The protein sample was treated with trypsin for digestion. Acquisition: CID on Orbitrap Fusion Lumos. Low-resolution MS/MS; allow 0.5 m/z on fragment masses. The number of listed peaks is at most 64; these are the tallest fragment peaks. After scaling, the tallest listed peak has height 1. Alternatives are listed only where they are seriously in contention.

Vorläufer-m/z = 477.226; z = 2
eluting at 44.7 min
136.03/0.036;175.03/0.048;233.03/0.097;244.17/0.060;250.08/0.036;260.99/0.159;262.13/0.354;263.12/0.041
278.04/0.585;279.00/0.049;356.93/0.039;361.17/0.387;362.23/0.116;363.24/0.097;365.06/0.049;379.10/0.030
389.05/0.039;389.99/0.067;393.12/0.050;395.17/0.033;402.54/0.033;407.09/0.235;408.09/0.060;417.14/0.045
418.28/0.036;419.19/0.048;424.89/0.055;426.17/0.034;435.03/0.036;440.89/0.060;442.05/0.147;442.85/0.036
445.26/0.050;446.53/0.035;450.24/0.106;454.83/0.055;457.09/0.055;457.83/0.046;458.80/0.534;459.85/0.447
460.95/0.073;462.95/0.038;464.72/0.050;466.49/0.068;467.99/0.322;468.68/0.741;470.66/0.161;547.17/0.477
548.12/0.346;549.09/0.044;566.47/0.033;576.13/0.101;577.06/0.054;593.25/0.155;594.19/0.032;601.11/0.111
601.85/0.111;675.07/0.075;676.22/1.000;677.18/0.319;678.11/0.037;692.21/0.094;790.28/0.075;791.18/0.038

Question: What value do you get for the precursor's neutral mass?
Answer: Applying (m/z − 1.00728) × 2 yields 952.437 Da.

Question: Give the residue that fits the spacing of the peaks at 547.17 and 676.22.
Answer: With a residue mass of 129.04, glutamate (E) matches the gap of 129.05.

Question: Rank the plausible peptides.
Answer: YNEWVSR [secure, 99%]

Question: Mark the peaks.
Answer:
- y(1), 175.03
- y(2)-H2O, 244.17
- a(2), 250.08
- b(2)-NH3, 260.99
- y(2), 262.13
- b(2), 278.04
- y(3), 361.17
- y(3) M+1, 362.23
- a(3), 379.10
- b(3)-H2O, 389.05
- b(3)-NH3, 389.99
- b(3), 407.09
- b(3) M+1, 408.09
- precursor-H2O^2+, 467.99
- y(4), 547.17
- b(4)-NH3, 576.13
- b(4), 593.25
- b(4) M+1, 594.19
- y(5), 676.22
- y(5) M+1, 677.18
- b(5), 692.21
- y(6), 790.28
- y(6) M+1, 791.18

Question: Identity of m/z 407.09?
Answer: The ion at m/z 407.09 is b(3), corresponding to the first 3 residues (YNE), charge 1+.

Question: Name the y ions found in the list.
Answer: y1, y2, y3, y4, y5 and y6.

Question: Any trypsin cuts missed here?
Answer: Zero.

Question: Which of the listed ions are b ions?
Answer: b2, b3, b4 and b5.